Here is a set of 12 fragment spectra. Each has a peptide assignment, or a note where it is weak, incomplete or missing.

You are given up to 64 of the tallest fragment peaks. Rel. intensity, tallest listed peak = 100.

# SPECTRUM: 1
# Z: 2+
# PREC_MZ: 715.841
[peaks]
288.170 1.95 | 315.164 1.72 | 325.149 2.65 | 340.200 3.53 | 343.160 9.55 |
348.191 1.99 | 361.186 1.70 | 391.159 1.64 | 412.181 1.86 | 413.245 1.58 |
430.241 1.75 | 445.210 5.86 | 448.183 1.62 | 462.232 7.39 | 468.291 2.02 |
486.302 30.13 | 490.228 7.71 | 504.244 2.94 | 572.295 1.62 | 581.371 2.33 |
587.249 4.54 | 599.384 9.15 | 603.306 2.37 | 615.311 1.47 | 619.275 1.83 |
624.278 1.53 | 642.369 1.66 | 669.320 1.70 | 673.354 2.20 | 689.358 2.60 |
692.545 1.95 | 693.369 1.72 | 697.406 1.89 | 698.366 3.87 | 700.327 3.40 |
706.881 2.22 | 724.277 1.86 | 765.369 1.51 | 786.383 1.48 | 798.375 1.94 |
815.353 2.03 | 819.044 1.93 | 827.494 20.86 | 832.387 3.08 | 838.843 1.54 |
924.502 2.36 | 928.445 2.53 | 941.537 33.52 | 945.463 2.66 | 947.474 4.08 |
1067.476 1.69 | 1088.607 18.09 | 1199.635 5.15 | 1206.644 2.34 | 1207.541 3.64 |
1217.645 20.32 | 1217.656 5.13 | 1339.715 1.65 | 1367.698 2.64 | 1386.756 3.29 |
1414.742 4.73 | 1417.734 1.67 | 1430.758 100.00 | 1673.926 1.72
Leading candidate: no peptide assigned

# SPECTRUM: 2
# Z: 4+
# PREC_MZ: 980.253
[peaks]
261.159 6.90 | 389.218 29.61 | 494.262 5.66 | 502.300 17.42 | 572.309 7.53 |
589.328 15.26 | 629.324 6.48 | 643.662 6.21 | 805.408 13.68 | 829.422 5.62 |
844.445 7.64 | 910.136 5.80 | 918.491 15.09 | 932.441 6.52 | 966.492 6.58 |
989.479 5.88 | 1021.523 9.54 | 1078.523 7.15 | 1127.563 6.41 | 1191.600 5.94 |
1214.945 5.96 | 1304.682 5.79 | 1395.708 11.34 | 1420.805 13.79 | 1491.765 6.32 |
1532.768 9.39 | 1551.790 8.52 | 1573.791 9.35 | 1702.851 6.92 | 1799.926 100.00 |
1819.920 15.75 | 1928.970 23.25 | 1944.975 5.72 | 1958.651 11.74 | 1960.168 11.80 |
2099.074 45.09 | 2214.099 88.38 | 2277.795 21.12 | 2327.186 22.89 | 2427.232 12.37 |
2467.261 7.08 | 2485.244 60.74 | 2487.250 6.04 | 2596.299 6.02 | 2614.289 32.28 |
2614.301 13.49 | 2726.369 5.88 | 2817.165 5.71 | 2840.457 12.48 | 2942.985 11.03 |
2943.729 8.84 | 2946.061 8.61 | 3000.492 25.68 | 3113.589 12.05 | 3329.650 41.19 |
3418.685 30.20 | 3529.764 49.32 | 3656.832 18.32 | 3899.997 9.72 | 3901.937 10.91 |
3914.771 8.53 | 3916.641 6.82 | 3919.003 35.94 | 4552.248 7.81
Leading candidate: FLQLSSELC[+57.0215]LIEGTIDGLEPGLHGLHVHQYGDLTR [99%]
Matched peaks:
* 989.48 = y8
* 1395.71 = y12
* 1532.77 = y13
* 1799.93 = y16
* 1928.97 = y17
* 643.66 = y17^3
* 1021.52 = y18^2
* 2099.07 = y19
* 2214.10 = y20
* 2327.19 = y21
* 2485.24 = y23
* 2614.30 = y24
* 2840.46 = y26
* 3000.49 = y27
* 3113.59 = y28
* 3329.65 = y30
* 261.16 = b2
* 389.22 = b3
* 502.30 = b4
* 589.33 = b5
* 805.41 = b7
* 918.49 = b8
* 1078.52 = b9
* 1191.60 = b10
* 1304.68 = b11
* 1819.92 = b16
* 3529.76 = b32
* 1214.95 = b33^3
* 2467.26 = y23-18
* 2596.30 = y24-18
* 572.31 = b5-17
* 1573.79 = b14-18

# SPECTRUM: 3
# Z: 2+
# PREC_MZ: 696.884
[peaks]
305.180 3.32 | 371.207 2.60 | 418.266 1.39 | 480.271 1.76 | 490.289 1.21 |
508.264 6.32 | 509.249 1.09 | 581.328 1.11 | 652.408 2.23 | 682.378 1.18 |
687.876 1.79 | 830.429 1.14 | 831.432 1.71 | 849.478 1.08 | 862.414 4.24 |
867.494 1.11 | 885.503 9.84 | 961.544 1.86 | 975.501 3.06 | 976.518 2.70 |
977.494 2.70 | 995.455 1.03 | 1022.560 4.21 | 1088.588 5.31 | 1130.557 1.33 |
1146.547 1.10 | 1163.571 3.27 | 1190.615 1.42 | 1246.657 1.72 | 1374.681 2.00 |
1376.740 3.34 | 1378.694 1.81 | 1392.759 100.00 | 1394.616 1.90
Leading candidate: KQC[+57.0215]TRVTTLTGK [65%]; or anything else [35%]
Matched peaks:
* 305.18 = y3
* 418.27 = y4
* 975.50 = b8
* 1088.59 = b9
* 1246.66 = b11
* 687.88 = prec-18^2
* 1392.76 = prec

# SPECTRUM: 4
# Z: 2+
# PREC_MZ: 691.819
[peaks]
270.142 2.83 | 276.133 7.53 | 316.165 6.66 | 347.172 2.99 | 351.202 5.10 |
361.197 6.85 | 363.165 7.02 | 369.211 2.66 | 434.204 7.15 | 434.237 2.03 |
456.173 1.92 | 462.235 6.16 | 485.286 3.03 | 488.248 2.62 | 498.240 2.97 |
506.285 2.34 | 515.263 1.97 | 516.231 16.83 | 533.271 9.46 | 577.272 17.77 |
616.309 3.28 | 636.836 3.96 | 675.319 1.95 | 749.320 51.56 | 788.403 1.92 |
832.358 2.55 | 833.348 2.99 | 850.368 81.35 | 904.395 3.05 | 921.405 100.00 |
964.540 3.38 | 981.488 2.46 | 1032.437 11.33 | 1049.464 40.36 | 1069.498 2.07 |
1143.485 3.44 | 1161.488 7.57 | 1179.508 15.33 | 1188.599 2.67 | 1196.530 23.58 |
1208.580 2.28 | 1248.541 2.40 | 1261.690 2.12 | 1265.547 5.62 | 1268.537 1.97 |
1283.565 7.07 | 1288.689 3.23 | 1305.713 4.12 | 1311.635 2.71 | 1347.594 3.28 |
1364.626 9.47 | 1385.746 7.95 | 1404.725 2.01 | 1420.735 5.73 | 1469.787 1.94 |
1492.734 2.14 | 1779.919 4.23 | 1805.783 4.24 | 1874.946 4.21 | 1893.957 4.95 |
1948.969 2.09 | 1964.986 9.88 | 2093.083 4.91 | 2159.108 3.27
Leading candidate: no confident match

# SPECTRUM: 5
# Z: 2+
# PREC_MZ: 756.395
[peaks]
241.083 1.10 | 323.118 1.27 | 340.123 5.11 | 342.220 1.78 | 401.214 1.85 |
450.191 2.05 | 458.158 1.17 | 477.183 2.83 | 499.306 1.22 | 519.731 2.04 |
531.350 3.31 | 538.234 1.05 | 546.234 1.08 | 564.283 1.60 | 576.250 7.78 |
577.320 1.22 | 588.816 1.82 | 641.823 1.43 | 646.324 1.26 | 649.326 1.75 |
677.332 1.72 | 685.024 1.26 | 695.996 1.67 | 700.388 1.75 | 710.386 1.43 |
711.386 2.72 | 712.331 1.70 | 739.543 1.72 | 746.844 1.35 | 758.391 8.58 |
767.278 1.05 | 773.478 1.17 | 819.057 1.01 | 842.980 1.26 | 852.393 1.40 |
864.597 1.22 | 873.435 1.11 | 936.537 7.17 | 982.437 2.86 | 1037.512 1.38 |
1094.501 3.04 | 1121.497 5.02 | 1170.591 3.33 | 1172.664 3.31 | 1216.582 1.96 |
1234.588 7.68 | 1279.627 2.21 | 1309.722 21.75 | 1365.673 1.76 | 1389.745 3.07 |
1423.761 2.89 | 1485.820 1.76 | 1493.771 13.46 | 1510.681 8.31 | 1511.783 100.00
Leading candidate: unknown

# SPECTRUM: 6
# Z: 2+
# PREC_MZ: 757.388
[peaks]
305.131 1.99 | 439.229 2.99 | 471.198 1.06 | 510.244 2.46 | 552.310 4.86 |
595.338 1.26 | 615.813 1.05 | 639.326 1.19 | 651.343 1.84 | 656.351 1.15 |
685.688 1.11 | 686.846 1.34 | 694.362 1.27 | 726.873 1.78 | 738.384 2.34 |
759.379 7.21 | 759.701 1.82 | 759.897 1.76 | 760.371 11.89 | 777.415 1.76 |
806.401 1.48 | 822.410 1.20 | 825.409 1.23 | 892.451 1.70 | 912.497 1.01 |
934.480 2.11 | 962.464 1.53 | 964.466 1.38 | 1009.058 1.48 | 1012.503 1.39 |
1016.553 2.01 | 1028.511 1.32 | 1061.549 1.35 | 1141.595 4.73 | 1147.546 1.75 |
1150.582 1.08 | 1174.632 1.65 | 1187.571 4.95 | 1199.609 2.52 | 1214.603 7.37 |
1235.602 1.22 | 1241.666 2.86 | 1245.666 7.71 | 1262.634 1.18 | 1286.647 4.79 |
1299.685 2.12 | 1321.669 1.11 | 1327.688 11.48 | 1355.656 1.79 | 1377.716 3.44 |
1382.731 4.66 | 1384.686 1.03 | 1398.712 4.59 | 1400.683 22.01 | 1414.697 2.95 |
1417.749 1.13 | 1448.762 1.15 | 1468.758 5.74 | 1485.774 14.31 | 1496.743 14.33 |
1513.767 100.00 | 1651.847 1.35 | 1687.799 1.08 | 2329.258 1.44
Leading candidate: no peptide assigned

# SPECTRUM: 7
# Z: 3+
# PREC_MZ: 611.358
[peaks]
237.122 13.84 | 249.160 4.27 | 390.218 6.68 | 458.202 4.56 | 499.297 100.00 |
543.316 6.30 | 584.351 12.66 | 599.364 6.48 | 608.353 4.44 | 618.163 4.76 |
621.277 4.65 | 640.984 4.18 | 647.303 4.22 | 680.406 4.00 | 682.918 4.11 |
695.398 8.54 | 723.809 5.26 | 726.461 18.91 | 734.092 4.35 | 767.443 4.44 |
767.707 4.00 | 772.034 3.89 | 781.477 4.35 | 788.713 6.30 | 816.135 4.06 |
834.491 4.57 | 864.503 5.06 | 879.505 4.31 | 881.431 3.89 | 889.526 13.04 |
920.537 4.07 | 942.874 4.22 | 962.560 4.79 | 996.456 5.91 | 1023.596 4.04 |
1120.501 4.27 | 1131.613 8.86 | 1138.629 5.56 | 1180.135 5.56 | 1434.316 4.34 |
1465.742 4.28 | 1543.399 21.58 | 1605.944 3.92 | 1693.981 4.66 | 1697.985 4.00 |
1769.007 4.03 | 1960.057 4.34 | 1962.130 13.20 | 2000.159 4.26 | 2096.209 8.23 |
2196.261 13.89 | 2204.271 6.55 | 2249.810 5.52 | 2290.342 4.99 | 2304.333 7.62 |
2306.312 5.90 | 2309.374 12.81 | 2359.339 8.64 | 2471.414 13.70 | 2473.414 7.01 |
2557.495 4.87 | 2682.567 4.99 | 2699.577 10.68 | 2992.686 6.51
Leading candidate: unidentified

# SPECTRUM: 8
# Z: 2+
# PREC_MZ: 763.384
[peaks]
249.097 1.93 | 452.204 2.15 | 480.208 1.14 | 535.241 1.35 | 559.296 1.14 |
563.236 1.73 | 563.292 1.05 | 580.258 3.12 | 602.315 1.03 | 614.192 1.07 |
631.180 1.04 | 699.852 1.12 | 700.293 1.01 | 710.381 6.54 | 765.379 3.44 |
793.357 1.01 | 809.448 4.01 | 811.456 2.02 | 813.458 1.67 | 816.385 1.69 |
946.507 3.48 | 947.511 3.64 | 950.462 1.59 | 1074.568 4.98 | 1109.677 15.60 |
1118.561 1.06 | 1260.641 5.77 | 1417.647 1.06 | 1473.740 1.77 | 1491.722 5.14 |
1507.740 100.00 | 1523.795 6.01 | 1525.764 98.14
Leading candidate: QHWQHVYTAVTR [90%]
Matched peaks:
* 710.38 = y6
* 809.45 = y7
* 946.51 = y8
* 1074.57 = y9
* 1260.64 = y10
* 452.20 = b3
* 580.26 = b4
* 816.39 = b6
* 249.10 = b2-17
* 563.24 = b4-17
* 700.29 = b5-17
* 1525.76 = prec
* 947.51 = y8 isotope

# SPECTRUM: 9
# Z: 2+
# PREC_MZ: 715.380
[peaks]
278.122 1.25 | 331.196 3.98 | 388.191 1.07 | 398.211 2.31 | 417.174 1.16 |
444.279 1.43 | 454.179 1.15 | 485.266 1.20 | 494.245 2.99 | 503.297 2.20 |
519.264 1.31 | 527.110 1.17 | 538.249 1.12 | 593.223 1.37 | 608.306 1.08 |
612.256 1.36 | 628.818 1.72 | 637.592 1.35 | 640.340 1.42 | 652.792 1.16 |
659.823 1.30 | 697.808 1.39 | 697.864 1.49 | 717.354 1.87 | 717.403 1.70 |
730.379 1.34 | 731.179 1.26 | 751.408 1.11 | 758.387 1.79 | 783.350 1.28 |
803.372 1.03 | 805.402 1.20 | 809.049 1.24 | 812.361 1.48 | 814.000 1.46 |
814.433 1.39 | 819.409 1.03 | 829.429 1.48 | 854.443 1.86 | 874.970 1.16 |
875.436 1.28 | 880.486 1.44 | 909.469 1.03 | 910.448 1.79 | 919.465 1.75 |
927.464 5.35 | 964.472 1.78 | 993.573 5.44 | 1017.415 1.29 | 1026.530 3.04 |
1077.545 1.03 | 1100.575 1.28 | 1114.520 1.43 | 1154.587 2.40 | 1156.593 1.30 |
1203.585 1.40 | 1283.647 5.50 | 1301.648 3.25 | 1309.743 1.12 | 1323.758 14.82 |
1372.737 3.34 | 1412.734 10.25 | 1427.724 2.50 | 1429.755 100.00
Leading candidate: KFQVTWELHNK [90%]
Matched peaks:
* 398.21 = y3
* 640.34 = y5
* 927.46 = y7
* 1026.53 = y8
* 1154.59 = y9
* 1301.65 = y10
* 503.30 = b4
* 919.47 = b7
* 1283.65 = b10
* 910.45 = y7-17
* 1429.76 = prec

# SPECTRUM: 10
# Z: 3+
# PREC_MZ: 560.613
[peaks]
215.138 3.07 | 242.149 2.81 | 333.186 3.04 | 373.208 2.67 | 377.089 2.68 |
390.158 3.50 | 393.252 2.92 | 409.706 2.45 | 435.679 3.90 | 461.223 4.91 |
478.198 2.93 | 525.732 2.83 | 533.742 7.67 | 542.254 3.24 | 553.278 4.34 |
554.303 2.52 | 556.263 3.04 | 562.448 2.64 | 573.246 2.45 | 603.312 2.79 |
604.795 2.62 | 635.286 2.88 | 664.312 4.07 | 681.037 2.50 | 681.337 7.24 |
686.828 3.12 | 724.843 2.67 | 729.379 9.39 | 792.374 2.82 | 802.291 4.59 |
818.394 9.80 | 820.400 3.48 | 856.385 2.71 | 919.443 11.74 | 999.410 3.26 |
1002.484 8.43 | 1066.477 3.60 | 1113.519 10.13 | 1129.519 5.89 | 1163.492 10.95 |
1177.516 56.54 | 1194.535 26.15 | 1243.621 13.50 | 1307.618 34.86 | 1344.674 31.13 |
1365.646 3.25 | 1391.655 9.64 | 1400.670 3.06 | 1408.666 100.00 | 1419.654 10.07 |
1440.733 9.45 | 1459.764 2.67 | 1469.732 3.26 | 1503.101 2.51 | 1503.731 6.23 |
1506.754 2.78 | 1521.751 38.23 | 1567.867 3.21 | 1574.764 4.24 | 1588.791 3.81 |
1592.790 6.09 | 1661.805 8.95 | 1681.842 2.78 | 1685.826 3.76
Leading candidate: SALTIQM[+15.9949]THQC[+57.0215]FVK [99%]
Matched peaks:
* 393.25 = y3
* 553.28 = y4
* 681.34 = y5
* 818.39 = y6
* 409.71 = y6^2
* 919.44 = y7
* 1066.48 = y8
* 533.74 = y8^2
* 1194.54 = y9
* 1307.62 = y10
* 1408.67 = y11
* 1521.75 = y12
* 1592.79 = y13
* 373.21 = b4
* 664.31 = y5-17
* 1002.48 = y8-64
* 1177.52 = y9-17
* 1243.62 = y10-64
* 1344.67 = y11-64
* 1503.73 = y12-18
* 1574.76 = y13-18
* 635.29 = b11-18^2
* 215.14 = LT internal
* 242.15 = IQ internal

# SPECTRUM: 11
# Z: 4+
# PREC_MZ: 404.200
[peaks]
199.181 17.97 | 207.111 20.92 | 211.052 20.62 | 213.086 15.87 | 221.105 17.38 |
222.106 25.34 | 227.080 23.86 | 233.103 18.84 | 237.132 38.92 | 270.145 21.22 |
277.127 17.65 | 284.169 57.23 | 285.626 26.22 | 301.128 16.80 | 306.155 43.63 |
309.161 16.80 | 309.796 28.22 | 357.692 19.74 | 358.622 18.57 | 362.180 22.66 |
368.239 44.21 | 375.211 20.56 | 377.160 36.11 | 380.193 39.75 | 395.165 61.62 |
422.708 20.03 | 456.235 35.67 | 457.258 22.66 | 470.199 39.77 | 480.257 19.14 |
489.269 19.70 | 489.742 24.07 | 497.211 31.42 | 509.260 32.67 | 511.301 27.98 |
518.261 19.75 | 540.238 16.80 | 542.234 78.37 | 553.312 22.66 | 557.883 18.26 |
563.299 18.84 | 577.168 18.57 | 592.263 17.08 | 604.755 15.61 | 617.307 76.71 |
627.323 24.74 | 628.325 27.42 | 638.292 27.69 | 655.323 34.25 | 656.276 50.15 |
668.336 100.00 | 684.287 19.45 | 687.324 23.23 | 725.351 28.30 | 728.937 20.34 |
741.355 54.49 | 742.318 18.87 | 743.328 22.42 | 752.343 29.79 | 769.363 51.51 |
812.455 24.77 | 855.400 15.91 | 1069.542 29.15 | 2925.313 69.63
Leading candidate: LEHQFNIDSM[+15.9949]VHK [90%]
Matched peaks:
* 284.17 = y2
* 617.31 = y5
* 309.16 = y5^2
* 380.19 = b3
* 655.32 = b5
* 769.36 = b6
* 553.31 = y5-64
* 668.34 = y6-64
* 362.18 = b3-18
* 638.29 = b5-17
* 752.34 = b6-17
* 627.32 = a5

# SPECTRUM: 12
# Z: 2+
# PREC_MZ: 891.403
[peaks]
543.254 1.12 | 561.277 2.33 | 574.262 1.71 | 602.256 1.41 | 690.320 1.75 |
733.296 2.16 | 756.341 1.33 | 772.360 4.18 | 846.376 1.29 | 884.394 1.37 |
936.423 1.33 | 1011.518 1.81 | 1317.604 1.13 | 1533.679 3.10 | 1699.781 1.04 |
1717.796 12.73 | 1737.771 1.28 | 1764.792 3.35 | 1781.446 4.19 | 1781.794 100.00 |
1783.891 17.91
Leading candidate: TFTDHMLM[+15.9949]VEWNNK [90%]
Matched peaks:
* 561.28 = y4
* 690.32 = y5
* 936.42 = y7
* 1317.60 = y10
* 1533.68 = y12
* 602.26 = b5
* 733.30 = b6
* 846.38 = b7
* 772.36 = y6-17
* 574.26 = a5
* 1781.79 = prec

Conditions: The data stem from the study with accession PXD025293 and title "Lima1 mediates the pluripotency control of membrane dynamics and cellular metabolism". Origin (species): Mus musculus. Proteins were cut into peptides with trypsin. The instrument used was timsTOF Pro. These are deconvoluted peaks, so an ion of higher charge, the precursor included, can appear at its 1+ m/z.